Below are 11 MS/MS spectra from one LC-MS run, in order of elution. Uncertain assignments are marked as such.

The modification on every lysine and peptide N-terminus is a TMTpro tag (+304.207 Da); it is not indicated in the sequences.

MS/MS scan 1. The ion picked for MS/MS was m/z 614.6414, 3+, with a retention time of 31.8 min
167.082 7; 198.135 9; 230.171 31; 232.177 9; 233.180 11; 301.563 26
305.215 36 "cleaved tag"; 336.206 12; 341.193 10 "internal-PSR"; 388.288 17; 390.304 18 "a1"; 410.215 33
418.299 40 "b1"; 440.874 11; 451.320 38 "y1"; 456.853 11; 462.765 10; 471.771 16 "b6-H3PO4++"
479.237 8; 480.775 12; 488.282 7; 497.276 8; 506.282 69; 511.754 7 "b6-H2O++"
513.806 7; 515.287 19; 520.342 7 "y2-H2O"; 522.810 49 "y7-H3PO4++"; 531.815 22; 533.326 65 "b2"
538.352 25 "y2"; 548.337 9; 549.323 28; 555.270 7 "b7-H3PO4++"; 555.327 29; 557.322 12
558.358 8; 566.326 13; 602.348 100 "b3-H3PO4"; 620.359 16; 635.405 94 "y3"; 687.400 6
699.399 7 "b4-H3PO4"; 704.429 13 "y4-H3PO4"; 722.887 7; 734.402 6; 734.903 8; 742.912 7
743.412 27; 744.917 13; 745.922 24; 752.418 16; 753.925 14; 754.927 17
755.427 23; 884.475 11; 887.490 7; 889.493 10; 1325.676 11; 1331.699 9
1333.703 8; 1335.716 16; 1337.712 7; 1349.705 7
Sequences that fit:
  LDS(ph)PSRS(ph)PSK - 80%
  LDSPS(ph)RS(ph)PSK - 10%
  LDS(ph)PS(ph)RSPSK - 5%
Protein's organism: Mus musculus

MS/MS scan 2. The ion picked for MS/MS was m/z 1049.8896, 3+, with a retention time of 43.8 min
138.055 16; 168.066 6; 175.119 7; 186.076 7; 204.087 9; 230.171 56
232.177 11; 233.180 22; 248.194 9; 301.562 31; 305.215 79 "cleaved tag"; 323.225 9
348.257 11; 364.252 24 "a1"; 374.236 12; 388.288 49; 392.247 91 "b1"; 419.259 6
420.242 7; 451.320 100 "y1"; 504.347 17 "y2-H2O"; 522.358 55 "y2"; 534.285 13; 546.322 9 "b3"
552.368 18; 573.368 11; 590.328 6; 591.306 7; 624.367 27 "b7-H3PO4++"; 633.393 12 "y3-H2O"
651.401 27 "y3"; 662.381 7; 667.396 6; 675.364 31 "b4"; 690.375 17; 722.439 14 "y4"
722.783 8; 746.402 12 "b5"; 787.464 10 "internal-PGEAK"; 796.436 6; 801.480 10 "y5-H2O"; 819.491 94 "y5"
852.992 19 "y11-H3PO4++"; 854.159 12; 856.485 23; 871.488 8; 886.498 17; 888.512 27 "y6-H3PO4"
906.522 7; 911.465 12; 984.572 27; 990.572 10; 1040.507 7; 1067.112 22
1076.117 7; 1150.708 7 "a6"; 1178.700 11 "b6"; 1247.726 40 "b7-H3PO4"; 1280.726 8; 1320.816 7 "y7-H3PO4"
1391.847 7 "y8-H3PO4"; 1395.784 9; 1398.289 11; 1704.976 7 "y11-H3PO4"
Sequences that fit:
  SPGEAKS(ph)PSEAKS(ph)PAEAK - 98%
Mods: phosphorylation on S7 and phosphorylation on S13
Chemical formula: C106[13C]28H225N25[15N]8O47P2
Protein's organism: Mus musculus

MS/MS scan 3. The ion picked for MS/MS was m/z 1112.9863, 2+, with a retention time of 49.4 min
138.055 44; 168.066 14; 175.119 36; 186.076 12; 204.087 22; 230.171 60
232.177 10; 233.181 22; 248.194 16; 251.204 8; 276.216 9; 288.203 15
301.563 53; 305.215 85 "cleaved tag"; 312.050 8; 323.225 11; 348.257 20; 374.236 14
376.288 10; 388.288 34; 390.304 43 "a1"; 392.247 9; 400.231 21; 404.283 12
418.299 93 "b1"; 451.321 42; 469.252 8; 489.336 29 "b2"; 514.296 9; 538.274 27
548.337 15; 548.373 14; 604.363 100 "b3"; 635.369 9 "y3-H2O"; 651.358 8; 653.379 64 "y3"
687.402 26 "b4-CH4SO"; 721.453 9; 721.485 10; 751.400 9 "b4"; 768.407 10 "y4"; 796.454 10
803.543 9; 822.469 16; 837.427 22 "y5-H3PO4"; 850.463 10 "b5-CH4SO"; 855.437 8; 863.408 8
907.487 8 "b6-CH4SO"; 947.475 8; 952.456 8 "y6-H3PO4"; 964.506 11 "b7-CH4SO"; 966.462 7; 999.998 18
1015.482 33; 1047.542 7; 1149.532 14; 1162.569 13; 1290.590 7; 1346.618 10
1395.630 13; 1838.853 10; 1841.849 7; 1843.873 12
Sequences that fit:
  LADM(ox)YGGM(ox)DS(ph)DKDS - 55%
  LADM(ox)Y(ph)GGM(ox)DSDKDS - 40%
Protein's organism: Mus musculus

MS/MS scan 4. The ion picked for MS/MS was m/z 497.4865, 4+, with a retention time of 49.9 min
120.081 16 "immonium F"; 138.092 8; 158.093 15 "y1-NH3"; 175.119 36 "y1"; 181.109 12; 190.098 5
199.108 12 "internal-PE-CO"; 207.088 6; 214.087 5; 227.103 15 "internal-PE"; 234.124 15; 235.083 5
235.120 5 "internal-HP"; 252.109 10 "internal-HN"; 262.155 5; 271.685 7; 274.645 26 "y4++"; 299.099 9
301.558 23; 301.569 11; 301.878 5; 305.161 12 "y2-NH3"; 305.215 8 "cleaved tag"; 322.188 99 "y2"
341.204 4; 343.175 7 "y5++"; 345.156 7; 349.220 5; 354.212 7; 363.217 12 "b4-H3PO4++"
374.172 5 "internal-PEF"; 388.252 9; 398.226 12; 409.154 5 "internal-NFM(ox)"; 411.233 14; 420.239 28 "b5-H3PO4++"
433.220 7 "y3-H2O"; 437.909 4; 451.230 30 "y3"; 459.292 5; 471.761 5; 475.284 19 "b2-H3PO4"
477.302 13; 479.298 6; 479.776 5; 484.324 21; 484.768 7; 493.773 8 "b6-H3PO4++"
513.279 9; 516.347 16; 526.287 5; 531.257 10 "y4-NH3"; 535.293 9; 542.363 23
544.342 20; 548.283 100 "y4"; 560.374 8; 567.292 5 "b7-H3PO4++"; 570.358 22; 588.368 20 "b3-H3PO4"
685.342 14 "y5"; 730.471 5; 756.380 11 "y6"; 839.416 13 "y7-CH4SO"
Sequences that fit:
  T(ph)SIHNFM(ox)AHPEFR - 80%
  TS(ph)IHNFM(ox)AHPEFR - 20%
Protein's organism: Mus musculus

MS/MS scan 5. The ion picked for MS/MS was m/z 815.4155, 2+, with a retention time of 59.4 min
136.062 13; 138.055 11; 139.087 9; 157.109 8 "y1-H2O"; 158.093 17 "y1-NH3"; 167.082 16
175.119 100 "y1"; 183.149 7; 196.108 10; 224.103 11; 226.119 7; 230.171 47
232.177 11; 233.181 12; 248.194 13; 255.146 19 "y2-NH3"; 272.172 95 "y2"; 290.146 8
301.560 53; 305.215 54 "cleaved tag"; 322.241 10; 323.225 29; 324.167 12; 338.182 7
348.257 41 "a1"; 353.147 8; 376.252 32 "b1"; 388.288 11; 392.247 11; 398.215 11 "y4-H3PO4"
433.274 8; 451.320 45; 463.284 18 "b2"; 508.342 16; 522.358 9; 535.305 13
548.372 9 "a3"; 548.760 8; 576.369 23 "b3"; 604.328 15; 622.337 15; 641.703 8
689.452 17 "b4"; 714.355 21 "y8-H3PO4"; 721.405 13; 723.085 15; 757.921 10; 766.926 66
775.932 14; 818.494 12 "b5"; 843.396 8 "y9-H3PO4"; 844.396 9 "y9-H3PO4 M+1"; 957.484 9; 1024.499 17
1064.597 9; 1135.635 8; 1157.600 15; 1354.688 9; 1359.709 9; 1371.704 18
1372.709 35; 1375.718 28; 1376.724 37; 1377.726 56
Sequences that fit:
  ASLLESSAAGS(ph)PR - 90%
  ASLLES(ph)SAAGSPR - 5%
Mods: phosphorylation on S11
Chemical formula: C59[13C]7H114N17[15N]2O26P
Protein's organism: Mus musculus

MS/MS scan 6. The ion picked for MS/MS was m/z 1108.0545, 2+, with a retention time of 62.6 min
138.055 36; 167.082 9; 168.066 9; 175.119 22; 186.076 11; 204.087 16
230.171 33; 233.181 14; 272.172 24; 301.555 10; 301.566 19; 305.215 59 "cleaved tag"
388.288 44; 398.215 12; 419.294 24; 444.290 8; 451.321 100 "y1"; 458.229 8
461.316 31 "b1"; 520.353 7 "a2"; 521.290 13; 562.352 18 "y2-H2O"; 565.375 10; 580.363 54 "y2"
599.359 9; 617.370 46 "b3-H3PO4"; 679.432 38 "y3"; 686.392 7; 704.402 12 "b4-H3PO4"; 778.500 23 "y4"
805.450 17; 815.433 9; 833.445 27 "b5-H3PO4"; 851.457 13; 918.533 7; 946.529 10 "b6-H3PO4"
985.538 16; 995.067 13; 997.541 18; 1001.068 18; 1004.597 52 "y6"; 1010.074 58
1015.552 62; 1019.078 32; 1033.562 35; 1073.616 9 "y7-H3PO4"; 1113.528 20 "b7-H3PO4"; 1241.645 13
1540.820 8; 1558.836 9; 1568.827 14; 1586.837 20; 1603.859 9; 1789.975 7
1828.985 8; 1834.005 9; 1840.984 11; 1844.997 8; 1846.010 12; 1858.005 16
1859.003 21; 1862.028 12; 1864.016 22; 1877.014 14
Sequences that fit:
  RSS(ph)SELS(ph)PEVVEK - 50%
  RSSS(ph)ELS(ph)PEVVEK - 30%
  RS(ph)SSELS(ph)PEVVEK - 20%
Protein's organism: Mus musculus

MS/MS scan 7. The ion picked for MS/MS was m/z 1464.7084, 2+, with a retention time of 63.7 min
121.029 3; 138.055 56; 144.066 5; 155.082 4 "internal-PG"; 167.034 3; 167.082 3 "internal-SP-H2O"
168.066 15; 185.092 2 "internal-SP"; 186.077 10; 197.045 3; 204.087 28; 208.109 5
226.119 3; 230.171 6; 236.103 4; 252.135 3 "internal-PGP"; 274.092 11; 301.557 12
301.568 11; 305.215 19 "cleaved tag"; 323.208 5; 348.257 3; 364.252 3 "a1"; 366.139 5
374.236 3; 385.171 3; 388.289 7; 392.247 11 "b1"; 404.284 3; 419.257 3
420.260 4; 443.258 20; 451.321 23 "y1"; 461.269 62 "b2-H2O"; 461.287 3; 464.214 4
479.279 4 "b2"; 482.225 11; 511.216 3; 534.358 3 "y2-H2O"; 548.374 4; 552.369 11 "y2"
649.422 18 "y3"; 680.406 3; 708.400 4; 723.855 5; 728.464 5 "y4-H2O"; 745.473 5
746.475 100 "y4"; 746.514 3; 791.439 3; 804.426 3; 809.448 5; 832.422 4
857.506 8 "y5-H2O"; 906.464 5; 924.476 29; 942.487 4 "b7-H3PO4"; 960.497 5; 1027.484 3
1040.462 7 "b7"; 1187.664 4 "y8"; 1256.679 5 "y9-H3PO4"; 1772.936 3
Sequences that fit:
  SSPPAT(ph)DPGPVPSS(ph)PSQEPPTK - 45%
  SS(ph)PPATDPGPVPSS(ph)PSQEPPTK - 20%
  SSPPATDPGPVPS(ph)S(ph)PSQEPPTK - 15%

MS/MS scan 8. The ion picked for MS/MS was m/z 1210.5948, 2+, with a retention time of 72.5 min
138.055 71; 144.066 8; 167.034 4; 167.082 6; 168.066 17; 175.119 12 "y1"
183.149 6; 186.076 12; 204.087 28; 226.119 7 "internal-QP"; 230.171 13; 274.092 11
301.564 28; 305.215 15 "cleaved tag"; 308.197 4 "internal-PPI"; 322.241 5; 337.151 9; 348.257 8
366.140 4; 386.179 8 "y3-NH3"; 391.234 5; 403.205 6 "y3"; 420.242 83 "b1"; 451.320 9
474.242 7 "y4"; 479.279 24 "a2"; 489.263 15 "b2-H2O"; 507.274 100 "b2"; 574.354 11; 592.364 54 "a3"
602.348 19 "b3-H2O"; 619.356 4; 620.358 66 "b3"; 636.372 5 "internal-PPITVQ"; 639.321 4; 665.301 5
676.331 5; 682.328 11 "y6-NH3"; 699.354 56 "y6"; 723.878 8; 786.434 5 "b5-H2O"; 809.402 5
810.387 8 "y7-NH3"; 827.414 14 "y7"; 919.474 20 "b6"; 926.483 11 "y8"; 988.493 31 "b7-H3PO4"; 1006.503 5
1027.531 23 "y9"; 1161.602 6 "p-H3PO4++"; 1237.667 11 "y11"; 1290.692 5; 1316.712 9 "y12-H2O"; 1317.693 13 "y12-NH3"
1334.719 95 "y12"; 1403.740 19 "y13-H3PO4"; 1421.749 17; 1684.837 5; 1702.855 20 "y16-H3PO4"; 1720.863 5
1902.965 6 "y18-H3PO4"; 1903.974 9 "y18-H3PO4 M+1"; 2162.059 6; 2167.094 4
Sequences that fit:
  DSLPSDS(ph)PPITVQPQANNR - 98%
Mods: phosphorylation on S7
Chemical formula: C93[13C]7H164N27[15N]2O38P
Protein's organism: Mus musculus

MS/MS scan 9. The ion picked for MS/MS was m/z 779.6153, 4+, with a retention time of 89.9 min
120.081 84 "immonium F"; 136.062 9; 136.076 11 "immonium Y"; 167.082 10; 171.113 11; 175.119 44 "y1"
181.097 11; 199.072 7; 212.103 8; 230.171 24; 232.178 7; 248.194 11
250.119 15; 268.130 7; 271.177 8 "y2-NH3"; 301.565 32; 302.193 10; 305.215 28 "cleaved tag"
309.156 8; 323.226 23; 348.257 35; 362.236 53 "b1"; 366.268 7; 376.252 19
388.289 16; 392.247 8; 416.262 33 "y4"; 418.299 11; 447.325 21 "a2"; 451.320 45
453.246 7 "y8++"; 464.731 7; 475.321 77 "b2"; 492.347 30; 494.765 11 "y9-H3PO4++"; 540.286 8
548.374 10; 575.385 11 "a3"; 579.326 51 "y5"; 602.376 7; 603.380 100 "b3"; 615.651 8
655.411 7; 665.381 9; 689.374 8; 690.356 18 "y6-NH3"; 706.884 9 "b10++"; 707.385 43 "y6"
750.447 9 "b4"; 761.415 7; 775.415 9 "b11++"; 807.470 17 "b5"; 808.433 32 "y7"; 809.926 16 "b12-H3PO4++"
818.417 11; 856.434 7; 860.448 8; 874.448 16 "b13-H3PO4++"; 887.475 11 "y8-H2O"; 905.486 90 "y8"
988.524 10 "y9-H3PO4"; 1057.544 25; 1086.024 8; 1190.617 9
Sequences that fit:
  GLQFGSSFQRHS(ph)EPST(ph)PTQYGALR - 75%
  GLQFGS(ph)SFQRHSEPST(ph)PTQYGALR - 10%
  GLQFGSS(ph)FQRHSEPST(ph)PTQYGALR - 10%
Protein's organism: Mus musculus

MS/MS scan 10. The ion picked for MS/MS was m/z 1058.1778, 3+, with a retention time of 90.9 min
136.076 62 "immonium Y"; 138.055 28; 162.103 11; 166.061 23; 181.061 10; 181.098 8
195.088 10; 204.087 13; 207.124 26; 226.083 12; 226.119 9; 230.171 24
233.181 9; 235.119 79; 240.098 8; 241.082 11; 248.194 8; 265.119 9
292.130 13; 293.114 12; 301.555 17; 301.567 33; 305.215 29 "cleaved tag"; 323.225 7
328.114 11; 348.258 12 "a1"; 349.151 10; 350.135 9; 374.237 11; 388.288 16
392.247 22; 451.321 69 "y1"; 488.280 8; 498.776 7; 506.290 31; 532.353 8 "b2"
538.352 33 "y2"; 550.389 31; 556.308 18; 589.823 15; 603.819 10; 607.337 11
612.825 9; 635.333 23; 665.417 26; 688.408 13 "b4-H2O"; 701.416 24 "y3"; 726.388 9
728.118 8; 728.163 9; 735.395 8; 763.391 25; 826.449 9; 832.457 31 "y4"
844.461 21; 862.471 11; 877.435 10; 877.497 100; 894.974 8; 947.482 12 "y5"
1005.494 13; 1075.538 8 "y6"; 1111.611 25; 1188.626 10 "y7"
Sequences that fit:
  ARSSS(ph)S(ph)PQHLNVQQLQDMYSK - 30%
  ARSS(ph)SS(ph)PQHLNVQQLQDMYSK - 25%
  ARS(ph)SSS(ph)PQHLNVQQLQDMYSK - 15%
  ARSS(ph)S(ph)SPQHLNVQQLQDMYSK - 10%

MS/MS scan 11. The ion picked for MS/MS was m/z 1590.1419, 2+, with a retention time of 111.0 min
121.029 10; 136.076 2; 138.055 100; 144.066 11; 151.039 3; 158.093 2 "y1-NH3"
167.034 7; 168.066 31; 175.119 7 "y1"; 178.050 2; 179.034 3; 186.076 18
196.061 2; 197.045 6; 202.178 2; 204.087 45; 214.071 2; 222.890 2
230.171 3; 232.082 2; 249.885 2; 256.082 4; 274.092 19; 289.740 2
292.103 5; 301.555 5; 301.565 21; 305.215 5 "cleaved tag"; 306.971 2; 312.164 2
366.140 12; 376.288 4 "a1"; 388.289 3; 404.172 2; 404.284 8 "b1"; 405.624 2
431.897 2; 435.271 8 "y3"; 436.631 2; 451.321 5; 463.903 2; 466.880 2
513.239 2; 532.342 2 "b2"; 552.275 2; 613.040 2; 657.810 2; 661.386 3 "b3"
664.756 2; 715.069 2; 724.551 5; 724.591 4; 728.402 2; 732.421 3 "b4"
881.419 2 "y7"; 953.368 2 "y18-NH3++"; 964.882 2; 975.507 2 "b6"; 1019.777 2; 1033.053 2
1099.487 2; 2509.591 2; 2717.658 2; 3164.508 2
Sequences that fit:
  VQEAQDS(ph)DSDTEGGAT(ph)GGEAEMDFLR - 20%
  VQEAQDS(ph)DSDT(ph)EGGATGGEAEMDFLR - 15%
  VQEAQDSDS(ph)DTEGGAT(ph)GGEAEMDFLR - 15%
  VQEAQDS(ph)DS(ph)DTEGGATGGEAEMDFLR - 15%

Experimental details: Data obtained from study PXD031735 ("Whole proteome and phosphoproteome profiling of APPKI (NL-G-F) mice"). The material is from Mus musculus. Recorded for this sample: material: brain. Enzyme used for proteolysis: trypsin. Spectra were recorded on Q Exactive HF using HCD fragmentation.